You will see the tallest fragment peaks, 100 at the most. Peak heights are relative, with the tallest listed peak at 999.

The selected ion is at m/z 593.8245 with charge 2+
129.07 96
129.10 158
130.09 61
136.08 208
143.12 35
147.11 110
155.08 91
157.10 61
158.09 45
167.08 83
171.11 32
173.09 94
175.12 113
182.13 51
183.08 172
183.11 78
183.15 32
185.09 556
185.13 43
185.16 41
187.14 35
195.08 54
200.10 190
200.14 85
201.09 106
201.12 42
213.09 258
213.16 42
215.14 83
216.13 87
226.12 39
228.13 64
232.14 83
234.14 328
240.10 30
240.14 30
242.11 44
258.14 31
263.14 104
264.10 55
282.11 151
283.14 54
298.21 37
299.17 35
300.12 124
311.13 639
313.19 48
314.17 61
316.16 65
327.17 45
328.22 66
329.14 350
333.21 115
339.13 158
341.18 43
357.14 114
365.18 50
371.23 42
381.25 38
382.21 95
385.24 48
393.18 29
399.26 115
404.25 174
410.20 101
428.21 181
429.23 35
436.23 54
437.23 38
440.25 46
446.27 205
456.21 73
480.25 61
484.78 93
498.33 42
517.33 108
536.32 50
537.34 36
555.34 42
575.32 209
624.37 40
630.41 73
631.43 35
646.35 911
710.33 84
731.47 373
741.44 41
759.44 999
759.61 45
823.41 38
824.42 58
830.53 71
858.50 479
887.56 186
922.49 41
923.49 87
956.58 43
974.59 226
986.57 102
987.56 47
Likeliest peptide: EAQVIAELTGR
Probability correct: 0.99
Modified residues: none
Chemical formula: C50H87N15O18
Calculated mass: 1185.6354 Da
Precursor mass error: -0.8 ppm
Share of listed intensity explained: 47%
Bonds covered: 8 of 10
Species: Cupriavidus metallidurans
Order not fixed by the main ion series: E1-A2, L8-T9
Assignments:
- 175.12: y1
- 232.14: y2
- 446.27: y4
- 575.32: y5
- 646.35: y6
- 759.44: y7
- 858.50: y8
- 986.57: y9
- 201.09: b2
- 329.14: b3
- 428.21: b4
- 158.09: y1-NH3
- 316.16: y3-NH3
- 484.78: y9-H2O 2+
- 183.08: b2-H2O
- 311.13: b3-H2O
- 410.20: b4-H2O
- 173.09: a2
- 185.13: int(IA)
- 185.16: int(VI-CO)
- 187.14: int(LT-CO)
- 200.10: int(AQ)
- 200.14: int(QV-CO)
- 213.16: int(VI)
- 215.14: int(LT)
- 228.13: int(QV)
- 299.17: int(AQV)
- 314.17: int(IAE)
Apparently also in the isolation window: DPSGVTLLAVSK, 2+, precursor 593.84. Ions: y1 147.11, b2 213.09, y2 234.14, b3 300.12, y3 333.21, b4 357.14, y4 404.25, b5 456.21, y5 517.33, y6 630.41, y7 731.47, y9 887.56, y10 974.59

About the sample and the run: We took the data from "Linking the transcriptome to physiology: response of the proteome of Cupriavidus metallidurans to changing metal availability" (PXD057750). The biological material was derived from Cupriavidus metallidurans CH34. Digest: trypsin. Instrument = Orbitrap Exploris 480; fragmentation = HCD.